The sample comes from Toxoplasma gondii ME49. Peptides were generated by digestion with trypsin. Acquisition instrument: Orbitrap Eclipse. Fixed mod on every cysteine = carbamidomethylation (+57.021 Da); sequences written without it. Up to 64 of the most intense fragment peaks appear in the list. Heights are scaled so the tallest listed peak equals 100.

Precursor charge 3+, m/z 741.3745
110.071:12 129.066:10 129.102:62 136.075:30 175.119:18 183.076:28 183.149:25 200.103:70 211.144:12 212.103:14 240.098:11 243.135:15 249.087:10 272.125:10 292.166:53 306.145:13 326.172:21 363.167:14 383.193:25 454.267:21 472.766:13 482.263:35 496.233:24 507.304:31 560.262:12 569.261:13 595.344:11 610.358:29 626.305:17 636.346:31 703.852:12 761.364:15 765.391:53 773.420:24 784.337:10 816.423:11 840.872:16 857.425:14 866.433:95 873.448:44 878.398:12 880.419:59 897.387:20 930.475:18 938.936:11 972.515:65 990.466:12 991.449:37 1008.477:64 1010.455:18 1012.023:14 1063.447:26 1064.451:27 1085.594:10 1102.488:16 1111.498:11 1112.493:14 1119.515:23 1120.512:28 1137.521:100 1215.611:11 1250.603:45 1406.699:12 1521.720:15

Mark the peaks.
507.304 → y4
636.346 → y5 +E
765.391 → y6 +E
383.193 → y6++
880.419 → y7 +D
1008.477 → y8 +Q
1137.521 → y9 +E
569.261 → y9++
1250.603 → y10 +I
1406.699 → y12 +GV
703.852 → y12++
1521.720 → y13 +D
761.364 → y13++
866.433 → y15++ +PI
930.475 → y16++ +K
1012.023 → y17++ +Y
200.103 → b2 +AQ
363.167 → b3 +Y
816.423 → b7
873.448 → b8 +G
972.515 → b9 +V
1085.594 → b10 +I
129.102 → y1-H2O
990.466 → y8-H2O
991.449 → y8-NH3
496.233 → y8-NH3++
1119.515 → y9-H2O
560.262 → y9-H2O++
857.425 → y15-H2O++
183.076 → b2-NH3
878.398 → b16-NH3++
183.149 → int PI-CO
211.144 → int PI
243.135 → int IE
272.125 → int DGV
292.166 → int YK
326.172 → int PID
454.267 → int KPID
482.263 → int PIDGV
595.344 → int PIDGVI
136.075 → imm. Y
1120.512 → y9-H2O 13C

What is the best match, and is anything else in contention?
AQYKPIDGVIEQDEEGRFK
Match probability: 0.99

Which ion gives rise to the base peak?
m/z 1137.521 represents y9, namely the last 9 residues (EQDEEGRFK), charge 1+.

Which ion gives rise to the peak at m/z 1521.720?
Ion y13 is the peak at m/z 1521.720: the last 13 residues (DGVIEQDEEGRFK), charge 1+.

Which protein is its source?
Translocation protein SEC62 (TGME49_293570, S8GVG0), residues 93 to 111.